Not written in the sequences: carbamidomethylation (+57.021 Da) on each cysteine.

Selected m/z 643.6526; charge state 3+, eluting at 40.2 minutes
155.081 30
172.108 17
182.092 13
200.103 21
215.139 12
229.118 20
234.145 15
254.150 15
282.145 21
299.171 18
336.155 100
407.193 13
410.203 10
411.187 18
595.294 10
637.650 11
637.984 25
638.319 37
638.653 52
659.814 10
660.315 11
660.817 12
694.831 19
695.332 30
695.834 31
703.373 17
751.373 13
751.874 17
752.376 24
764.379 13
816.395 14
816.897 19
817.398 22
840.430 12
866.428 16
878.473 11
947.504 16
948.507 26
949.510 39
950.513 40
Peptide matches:
* QAVELAESNFHAAANAASK - 90%
Chemical formula: C82H129N25O29; Calculated monoisotopic mass: 1927.9388 Da; Precursor error: -1.5 ppm; Bonds covered: 7 of 18; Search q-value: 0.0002; Precursor neutral mass: 1927.936 Da
Assigned peaks: 172.11 -> a2+; 182.09 -> b2-H2O+; 200.10 -> b2+; 234.15 -> y2+; 282.15 -> b3-NH3+; 299.17 -> b3+; 410.20 -> b4-H2O+; 411.19 -> b4-NH3+; 637.65 -> p-H2O+++; 637.98 -> p-NH3+++; 638.32 -> p-NH3+++ M+1; 638.65 -> p-NH3+++ M+2; 694.83 -> y14++; 695.33 -> y14++ M+1; 695.83 -> y14++ M+2; 703.37 -> y8+; 751.37 -> y15++; 751.87 -> y15++ M+1; 752.38 -> y15++ M+2; 840.43 -> y9+

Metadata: Digestion: trypsin. For these measurements the instrument was Orbitrap Fusion and fragmentation was done by HCD.